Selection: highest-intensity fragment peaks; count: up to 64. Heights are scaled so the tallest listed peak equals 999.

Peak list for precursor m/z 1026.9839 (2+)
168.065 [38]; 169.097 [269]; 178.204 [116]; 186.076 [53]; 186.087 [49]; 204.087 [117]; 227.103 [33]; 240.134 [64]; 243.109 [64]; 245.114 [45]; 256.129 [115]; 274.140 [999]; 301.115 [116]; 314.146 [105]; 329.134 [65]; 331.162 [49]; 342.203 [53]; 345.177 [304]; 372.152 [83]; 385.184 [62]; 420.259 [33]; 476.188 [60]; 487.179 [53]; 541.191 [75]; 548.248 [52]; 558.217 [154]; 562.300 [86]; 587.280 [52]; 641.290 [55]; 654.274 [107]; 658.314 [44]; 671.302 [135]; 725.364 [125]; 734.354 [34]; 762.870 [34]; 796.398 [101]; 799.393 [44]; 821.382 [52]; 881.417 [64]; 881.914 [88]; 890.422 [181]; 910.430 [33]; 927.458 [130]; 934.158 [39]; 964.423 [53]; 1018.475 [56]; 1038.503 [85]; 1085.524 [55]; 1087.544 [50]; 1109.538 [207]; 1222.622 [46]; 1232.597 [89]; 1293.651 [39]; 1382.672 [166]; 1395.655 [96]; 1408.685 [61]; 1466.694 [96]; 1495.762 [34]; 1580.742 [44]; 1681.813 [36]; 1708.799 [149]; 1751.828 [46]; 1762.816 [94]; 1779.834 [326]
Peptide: DANADAIKQGTFYAGGQAPAS (prob. 99%)
Mods: none; Elemental formula: C88H133N25O32; Calculated monoisotopic mass: 2051.9548 Da; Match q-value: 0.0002; Protein match: Ribulose bisphosphate carboxylase/oxygenase activase, chloroplastic (LOC112286590, A9TBP0); Position in protein: 424-444; Organism: Physcomitrium patens
Ion assignments:
168.065 [38] "n/a"; 169.097 [269] "int AP"; 178.204 [116] "n/a"; 186.076 [53] "n/a"; 186.087 [49] "int AN"; 204.087 [117] "n/a"; 227.103 [33] "n/a"; 240.134 [64] "int APA"; 243.109 [64] "int GGQ"; 245.114 [45] "n/a"; 256.129 [115] "y3-H2O"; 274.140 [999] "y3"; 301.115 [116] "b3"; 314.146 [105] "int AGGQ"; 329.134 [65] "n/a"; 331.162 [49] "n/a"; 342.203 [53] "n/a"; 345.177 [304] "y4"; 372.152 [83] "b4"; 385.184 [62] "n/a"; 420.259 [33] "n/a"; 476.188 [60] "n/a"; 487.179 [53] "b5"; 541.191 [75] "b6-NH3"; 548.248 [52] "n/a"; 558.217 [154] "b6"; 562.300 [86] "n/a"; 587.280 [52] "y7"; 641.290 [55] "y8-NH3"; 654.274 [107] "b7-NH3"; 658.314 [44] "y8"; 671.302 [135] "b7"; 725.364 [125] "n/a"; 734.354 [34] "n/a"; 762.870 [34] "n/a"; 796.398 [101] "n/a"; 799.393 [44] "b8"; 821.382 [52] "y9"; 881.417 [64] "b18-H2O++"; 881.914 [88] "b18-NH3++"; 890.422 [181] "b18++"; 910.430 [33] "b9-NH3"; 927.458 [130] "b9"; 934.158 [39] "n/a"; 964.423 [53] "n/a"; 1018.475 [56] "precursor-NH3++"; 1038.503 [85] "n/a"; 1085.524 [55] "b11"; 1087.544 [50] "n/a"; 1109.538 [207] "n/a"; 1222.622 [46] "n/a"; 1232.597 [89] "b12"; 1293.651 [39] "n/a"; 1382.672 [166] "y14"; 1395.655 [96] "b13"; 1408.685 [61] "n/a"; 1466.694 [96] "b14"; 1495.762 [34] "y15"; 1580.742 [44] "b16"; 1681.813 [36] "y17"; 1708.799 [149] "b17"; 1751.828 [46] "a18"; 1762.816 [94] "b18-NH3"; 1779.834 [326] "b18"

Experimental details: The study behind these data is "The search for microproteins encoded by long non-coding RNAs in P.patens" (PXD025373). The biological source of the sample is Physcomitrium patens. Sample details: material: gametophore; extract: endogenous peptides. The peptides were measured without protease digestion. Precursors were fragmented using HCD; instrument: Q Exactive HF.